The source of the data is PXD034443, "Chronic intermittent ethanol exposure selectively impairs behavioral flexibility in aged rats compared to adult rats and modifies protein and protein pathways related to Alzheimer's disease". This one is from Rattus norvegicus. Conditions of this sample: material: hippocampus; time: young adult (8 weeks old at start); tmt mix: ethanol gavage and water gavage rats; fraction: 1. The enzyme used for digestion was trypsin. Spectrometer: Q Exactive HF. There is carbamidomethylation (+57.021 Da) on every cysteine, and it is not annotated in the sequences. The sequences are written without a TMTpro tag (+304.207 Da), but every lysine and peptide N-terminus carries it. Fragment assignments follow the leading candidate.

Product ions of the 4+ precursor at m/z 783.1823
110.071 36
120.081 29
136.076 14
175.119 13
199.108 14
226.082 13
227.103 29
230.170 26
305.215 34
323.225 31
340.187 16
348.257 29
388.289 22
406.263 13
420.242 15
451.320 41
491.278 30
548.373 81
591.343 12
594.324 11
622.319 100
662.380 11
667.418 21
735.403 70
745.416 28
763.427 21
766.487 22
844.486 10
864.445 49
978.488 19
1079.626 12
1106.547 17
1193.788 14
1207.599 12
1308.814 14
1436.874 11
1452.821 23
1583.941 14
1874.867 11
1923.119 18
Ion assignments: y1 (451.320); y2 (548.373); y5 (1193.788); y6 (1308.814); y7 (1436.874); y8 (1583.941); y11 (1923.119); b1 (420.242); b2 (491.278); b3 (622.319); b4 (735.403); b5 (864.445); b6 (978.488); b7 (1106.547); b8 (1207.599); a3 (594.324); internal-TP (199.108); internal-PE (227.103); internal-PEL (340.187); immonium F (120.081); whole tag (305.215)
Top hit: DAMLENQTPELFQDVNKPK (very high)
Cleavages seen: 14 of 18
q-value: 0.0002
Taxon: Rattus norvegicus